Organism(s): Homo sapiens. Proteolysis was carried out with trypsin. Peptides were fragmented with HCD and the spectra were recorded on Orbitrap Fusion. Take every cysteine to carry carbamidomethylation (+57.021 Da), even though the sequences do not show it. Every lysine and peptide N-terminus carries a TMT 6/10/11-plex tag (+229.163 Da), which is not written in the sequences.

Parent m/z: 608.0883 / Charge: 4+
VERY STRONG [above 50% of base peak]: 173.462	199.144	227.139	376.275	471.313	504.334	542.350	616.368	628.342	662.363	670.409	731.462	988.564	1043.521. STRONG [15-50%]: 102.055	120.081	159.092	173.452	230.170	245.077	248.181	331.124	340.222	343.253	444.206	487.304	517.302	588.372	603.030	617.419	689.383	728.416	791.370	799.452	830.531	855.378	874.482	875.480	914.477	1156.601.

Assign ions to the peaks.
* 376.275 = y1 +K
* 504.334 = y2 +Q
* 617.419 = y3 +I
* 731.462 = y4 +N
* 830.531 = y5 +V
* 343.253 = b1 +L
* 471.313 = b2 +Q
* 542.350 = b3 +A
* 670.409 = b4 +Q
* 799.452 = b5 +E
* 914.477 = b6 +D
* 1043.521 = b7 +E
* 1156.601 = b8 +I
* 487.304 = y2-NH3
* 245.077 = internal ED
* 331.124 = internal SEN
* 444.206 = internal ISEN
* 102.055 = imm E
* 230.170 = intact tag

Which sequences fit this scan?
{"LQAQEDEISENLVNIQK": "firm, 99%"}